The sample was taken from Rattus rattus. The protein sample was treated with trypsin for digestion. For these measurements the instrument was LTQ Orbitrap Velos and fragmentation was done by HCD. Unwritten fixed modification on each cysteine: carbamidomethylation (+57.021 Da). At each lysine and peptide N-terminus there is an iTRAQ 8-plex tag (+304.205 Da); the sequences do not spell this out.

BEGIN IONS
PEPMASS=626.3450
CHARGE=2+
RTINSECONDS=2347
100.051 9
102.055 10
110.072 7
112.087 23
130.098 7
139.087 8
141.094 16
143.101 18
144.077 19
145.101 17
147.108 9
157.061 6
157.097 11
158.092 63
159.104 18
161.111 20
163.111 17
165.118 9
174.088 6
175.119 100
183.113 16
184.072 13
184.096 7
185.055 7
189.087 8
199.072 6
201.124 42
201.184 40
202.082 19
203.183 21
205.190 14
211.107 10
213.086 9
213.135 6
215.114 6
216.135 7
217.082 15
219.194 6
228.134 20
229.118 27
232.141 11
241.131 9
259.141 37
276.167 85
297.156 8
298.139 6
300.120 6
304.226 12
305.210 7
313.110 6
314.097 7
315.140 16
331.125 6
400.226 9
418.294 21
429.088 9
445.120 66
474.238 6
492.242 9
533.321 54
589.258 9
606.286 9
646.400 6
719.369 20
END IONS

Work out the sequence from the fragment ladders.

From precursor m/z 626.3450 and charge 2+, the neutral mass comes to 1250.675 Da.

The y ions, taken from the C-terminus, build up from water plus a proton (19.018):
y1 175.119: +156.101 = R
y2 276.167: +101.048 = T
y4 492.242: +216.075 = possibly D + T, or E + S
y5 606.286: +114.044 = N
y6 719.369: +113.083 = L/I
Taking the last y ion from MH+ leaves 532.31 = possibly D + L/I, or E + V, or M + P, after taking off the terminal +304.21

Series: b; read from: N-terminus; start: a proton (1.007):
b1 418.294: +417.287 = L/I with the terminal +304.21
b2 533.321: +115.027 = D
b3 646.400: +113.079 = L/I

That gives LDLN<gap 216.075>TR; these steps do not settle the rest. Leu and Ile weigh the same, so both are written L.

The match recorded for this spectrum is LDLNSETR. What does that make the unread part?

216.075 Da is SE, whose residues add up to 216.075.
Peptide mass: 1250.677 Da (calculated).

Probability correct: 0.99
Peak assignments:
- 175.119: y1
- 276.167: y2
- 492.242: y4
- 606.286: y5
- 719.369: y6
- 418.294: b1
- 533.321: b2
- 646.400: b3
- 158.092: y1-NH3
- 259.141: y2-NH3
- 474.238: y4-H2O
- 589.258: y5-NH3
- 313.110: internal NSE-H2O
- 331.125: internal NSE
- 102.055: Imm-E
- 112.087: Imm-R-NH3
- 305.210: tag ion